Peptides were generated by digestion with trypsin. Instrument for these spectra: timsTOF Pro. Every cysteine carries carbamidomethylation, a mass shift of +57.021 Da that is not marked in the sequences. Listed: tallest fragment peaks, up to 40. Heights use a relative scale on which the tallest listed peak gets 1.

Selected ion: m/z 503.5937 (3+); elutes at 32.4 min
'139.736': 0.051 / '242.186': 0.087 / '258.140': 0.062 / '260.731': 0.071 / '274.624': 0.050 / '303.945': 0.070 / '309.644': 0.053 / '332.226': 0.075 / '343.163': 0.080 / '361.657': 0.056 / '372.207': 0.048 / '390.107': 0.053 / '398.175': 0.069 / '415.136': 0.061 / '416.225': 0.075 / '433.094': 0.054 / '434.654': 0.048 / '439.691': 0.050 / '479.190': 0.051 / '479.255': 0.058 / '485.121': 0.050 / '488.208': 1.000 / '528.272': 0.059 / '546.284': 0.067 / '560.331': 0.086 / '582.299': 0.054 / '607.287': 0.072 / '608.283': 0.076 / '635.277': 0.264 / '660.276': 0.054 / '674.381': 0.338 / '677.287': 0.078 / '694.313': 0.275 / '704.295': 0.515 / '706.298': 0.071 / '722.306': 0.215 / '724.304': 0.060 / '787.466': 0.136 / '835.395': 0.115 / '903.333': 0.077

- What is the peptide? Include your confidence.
  RDTDFSINDLKGK
How sure: very strong, 99%

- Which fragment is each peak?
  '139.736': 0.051 [unassigned] / '242.186': 0.087 [int. LK] / '258.140': 0.062 [unassigned] / '260.731': 0.071 [unassigned] / '274.624': 0.050 [unassigned] / '303.945': 0.070 [unassigned] / '309.644': 0.053 [unassigned] / '332.226': 0.075 [y3] / '343.163': 0.080 [int. IND] / '361.657': 0.056 [b6++] / '372.207': 0.048 [unassigned] / '390.107': 0.053 [unassigned] / '398.175': 0.069 [unassigned] / '415.136': 0.061 [unassigned] / '416.225': 0.075 [unassigned] / '433.094': 0.054 [unassigned] / '434.654': 0.048 [unassigned] / '439.691': 0.050 [unassigned] / '479.190': 0.051 [unassigned] / '479.255': 0.058 [unassigned] / '485.121': 0.050 [unassigned] / '488.208': 1.000 [b4] / '528.272': 0.059 [unassigned] / '546.284': 0.067 [unassigned] / '560.331': 0.086 [y5] / '582.299': 0.054 [unassigned] / '607.287': 0.072 [unassigned] / '608.283': 0.076 [unassigned] / '635.277': 0.264 [b5] / '660.276': 0.054 [unassigned] / '674.381': 0.338 [y6] / '677.287': 0.078 [unassigned] / '694.313': 0.275 [a6] / '704.295': 0.515 [b6-H2O] / '706.298': 0.071 [unassigned] / '722.306': 0.215 [b6] / '724.304': 0.060 [unassigned] / '787.466': 0.136 [y7] / '835.395': 0.115 [b7] / '903.333': 0.077 [unassigned]